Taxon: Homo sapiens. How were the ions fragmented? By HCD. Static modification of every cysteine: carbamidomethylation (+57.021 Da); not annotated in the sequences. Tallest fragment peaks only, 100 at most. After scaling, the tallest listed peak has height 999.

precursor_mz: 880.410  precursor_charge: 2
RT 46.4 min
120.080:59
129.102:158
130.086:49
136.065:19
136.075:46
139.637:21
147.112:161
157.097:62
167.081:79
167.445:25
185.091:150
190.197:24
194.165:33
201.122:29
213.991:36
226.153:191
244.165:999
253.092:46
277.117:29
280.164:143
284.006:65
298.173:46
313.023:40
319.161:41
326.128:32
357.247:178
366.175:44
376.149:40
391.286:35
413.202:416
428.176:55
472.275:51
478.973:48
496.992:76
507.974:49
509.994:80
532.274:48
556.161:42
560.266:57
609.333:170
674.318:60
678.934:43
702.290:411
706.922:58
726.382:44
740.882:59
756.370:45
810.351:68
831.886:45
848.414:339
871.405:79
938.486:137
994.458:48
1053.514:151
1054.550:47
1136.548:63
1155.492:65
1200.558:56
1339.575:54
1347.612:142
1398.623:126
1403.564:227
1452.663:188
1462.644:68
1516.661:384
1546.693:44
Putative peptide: PSLDFM[Oxidation]DSLEHDIPK
ID confidence: secure
Mods: oxidation on M6 | Formula: C77H118N18O27S | Theoretical neutral mass: 1758.8135 Da | Explained intensity: 79% | Bond coverage: 12 of 14 | Protein match: Radial spoke head protein 9 homolog (RSPH9, Q9H1X1) | Protein positions: 209-223 | Species: Homo sapiens | Order not fixed by the main ion series: S8-E10
Annotated peaks: 120.080 (immonium F), 129.102 (y1-H2O), 130.086 (y1-NH3), 147.112 (y1), 157.097 (a2), 167.081 (b2-H2O), 185.091 (b2), 201.122 (internal SL), 226.153 (y2-H2O), 244.165 (y2), 253.092 (internal HD), 280.164 (b3-H2O), 298.173 (b3), 357.247 (y3), 366.175 (internal HDI), 413.202 (b4), 472.275 (y4), 532.274 (a5), 560.266 (b5), 609.333 (y5), 674.318 (y11++), 702.290 (b12++), 831.886 (y14++), 848.414 (precursor-CH4SO++), 871.405 (precursor-H2O++), 938.486 (y8), 1053.514 (y9), 1136.548 (y10-CH4SO), 1200.558 (y10), 1339.575 (b12-CH4SO), 1347.612 (y11), 1403.564 (b12), 1452.663 (b13-CH4SO), 1462.644 (y12), 1516.661 (b13)